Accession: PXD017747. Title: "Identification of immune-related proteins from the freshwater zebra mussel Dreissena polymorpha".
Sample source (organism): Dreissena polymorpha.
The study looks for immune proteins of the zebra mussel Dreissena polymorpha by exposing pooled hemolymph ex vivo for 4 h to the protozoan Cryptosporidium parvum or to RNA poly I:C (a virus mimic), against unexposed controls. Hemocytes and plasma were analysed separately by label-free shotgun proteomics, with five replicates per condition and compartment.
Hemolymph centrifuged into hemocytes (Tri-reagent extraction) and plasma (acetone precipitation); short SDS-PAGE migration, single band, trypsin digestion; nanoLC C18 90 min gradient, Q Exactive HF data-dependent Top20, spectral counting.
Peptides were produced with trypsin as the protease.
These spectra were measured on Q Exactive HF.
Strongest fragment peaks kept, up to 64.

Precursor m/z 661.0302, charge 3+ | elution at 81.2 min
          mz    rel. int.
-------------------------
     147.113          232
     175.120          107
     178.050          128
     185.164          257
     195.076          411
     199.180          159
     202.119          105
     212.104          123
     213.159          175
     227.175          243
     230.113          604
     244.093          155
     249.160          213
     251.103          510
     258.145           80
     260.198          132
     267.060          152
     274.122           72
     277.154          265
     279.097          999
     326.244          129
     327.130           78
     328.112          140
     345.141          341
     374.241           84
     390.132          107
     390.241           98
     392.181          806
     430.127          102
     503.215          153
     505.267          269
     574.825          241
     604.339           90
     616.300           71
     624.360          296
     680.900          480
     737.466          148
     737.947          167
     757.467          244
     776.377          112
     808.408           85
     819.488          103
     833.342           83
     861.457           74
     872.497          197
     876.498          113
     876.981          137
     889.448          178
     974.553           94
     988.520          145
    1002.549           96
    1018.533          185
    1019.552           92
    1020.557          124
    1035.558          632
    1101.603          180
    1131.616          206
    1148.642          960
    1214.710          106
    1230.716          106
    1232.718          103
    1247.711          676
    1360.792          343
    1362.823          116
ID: TQDYLLVLYDRLNNLK
Certainty: 99%
Next best: none
Formula: C90H145N23O27; Intensity explained: 73%; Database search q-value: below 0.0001; Protein match: Uncharacterized protein (DPMN_034226, A0A9D4M8K8)
Explained peaks:
- 147.11: y1
- 185.16: int LV-CO
- 199.18: int LL-CO
- 202.12: a2
- 212.10: b2-H2O
- 213.16: int LV
- 227.18: int LL
- 230.11: b2
- 244.09: int QD
- 249.16: int YL-CO
- 251.10: int DY-CO
- 260.20: y2
- 277.15: int YL
- 279.10: int DY
- 326.24: int LLV
- 327.13: b3-H2O
- 328.11: b3-NH3
- 345.14: b3
- 374.24: y3
- 390.24: int YLL
- 392.18: int DYL
- 505.27: int DYLL
- 574.83: y9²⁺
- 624.36: y10²⁺
- 680.90: y11²⁺
- 757.47: y6
- 872.50: y7
- 1018.53: y8-NH3
- 1035.56: y8
- 1131.62: y9-NH3
- 1148.64: y9
- 1247.71: y10
- 1360.79: y11